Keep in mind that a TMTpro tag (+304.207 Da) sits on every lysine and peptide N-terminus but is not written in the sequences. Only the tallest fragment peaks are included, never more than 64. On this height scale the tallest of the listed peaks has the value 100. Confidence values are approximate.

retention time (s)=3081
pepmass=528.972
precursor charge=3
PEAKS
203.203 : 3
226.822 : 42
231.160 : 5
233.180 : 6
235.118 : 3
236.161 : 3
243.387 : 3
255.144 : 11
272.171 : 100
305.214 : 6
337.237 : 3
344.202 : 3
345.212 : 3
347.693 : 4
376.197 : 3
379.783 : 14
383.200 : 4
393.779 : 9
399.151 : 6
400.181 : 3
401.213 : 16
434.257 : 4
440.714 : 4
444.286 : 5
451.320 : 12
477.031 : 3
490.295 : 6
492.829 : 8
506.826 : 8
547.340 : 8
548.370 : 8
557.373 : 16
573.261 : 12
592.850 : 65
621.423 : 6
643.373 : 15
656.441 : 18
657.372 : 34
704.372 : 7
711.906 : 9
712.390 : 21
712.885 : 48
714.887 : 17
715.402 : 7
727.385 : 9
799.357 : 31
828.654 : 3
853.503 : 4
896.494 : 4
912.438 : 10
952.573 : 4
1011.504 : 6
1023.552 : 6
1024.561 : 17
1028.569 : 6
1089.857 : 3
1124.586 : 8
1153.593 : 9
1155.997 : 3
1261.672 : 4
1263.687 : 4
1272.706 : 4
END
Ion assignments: b(1)^2 at 231.160 | y(2)-17 at 255.144 | y(2) at 272.171 | cleaved tag at 305.214 | b(3)^2 at 337.237 | y(3)-18 at 383.200 | b(4)^2 at 393.779 | PEGD internal at 399.151 | y(7)^2 at 400.181 | y(3) at 401.213 | b(6)^2 at 506.826 | b(2)-17 at 557.373 | y(5) at 573.261 | b(8)^2 at 592.850 | b(3)-17 at 656.441 | b(9)^2 at 657.372 | y(7) at 799.357 | y(8) at 912.438 | y(9) at 1011.504 | y(10) at 1124.586
Possible peptides:
- RIVLPEGDEPR (confident)
Modified residues: only the fixed ones; Bonds covered: 7 of 10; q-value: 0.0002; Order taken from the database: P5-E6, G7-D8, P10-R11

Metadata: Proteins were digested with trypsin. The mass spectrometer used for acquisition was Orbitrap Fusion Lumos.